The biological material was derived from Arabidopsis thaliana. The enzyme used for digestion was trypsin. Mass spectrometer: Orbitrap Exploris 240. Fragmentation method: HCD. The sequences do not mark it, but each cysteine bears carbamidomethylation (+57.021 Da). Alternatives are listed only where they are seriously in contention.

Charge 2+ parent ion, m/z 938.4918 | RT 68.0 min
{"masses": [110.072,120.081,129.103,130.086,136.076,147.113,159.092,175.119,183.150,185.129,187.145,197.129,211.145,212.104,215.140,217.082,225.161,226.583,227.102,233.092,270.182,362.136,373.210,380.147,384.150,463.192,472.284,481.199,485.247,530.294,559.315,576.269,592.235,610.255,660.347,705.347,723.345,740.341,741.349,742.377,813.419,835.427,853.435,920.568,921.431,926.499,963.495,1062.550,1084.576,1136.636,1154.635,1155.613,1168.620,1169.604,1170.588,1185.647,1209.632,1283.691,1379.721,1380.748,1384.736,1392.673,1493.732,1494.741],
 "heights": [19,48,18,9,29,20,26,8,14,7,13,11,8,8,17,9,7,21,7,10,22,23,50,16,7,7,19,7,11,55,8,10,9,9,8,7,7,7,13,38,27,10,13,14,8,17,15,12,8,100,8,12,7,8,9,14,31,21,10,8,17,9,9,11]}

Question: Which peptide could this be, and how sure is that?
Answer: LGPNDGIFVQFESPSLR
ID confidence: 99%
Competing matches: n/a

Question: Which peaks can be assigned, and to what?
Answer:
  120.081 Imm-F
  175.119 y1+
  472.284 y4+
  559.315 y5+
  835.427 y7+
  853.435 y15++
  963.495 y8+
  1062.550 y9+
  1170.588 b11-H2O+
  1209.632 y10+
  1379.721 y12+
  1494.741 y13+